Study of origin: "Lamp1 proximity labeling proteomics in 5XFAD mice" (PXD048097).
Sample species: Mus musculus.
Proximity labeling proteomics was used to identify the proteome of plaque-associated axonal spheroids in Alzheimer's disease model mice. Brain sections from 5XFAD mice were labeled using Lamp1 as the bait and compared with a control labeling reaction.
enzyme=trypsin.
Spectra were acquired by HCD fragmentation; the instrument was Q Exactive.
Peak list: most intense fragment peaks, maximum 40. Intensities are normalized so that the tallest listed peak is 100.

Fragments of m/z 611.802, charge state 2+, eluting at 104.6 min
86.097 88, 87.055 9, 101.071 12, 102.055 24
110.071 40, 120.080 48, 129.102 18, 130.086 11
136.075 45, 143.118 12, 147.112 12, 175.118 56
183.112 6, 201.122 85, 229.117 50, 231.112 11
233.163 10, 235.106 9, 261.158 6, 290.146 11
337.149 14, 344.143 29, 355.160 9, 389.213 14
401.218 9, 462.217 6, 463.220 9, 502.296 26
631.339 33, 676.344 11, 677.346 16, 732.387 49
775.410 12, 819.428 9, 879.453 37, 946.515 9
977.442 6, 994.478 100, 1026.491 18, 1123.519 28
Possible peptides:
1. VEDFTELVDR 99%
PTMs: none; Chemical formula: C53H83N13O20; Calculated mass: 1221.5877 Da; Share of listed intensity explained: 67%; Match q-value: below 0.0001; From protein: Glycine dehydrogenase (decarboxylating), mitochondrial (Gldc, Q91W43); Residues: 278-287; Measured neutral mass: 1221.589 Da; Order not shown by the fragments: none
Fragment matches: y1 at 175.118, y2 at 290.146, y3 at 389.213, y4 at 502.296, y5 at 631.339, y6 at 732.387, y7 at 879.453, y8 at 994.478, y9 at 1123.519, b2 at 229.117, b3 at 344.143, a2 at 201.122, imm(L/I) at 86.097, imm(E) at 102.055, imm(F) at 120.080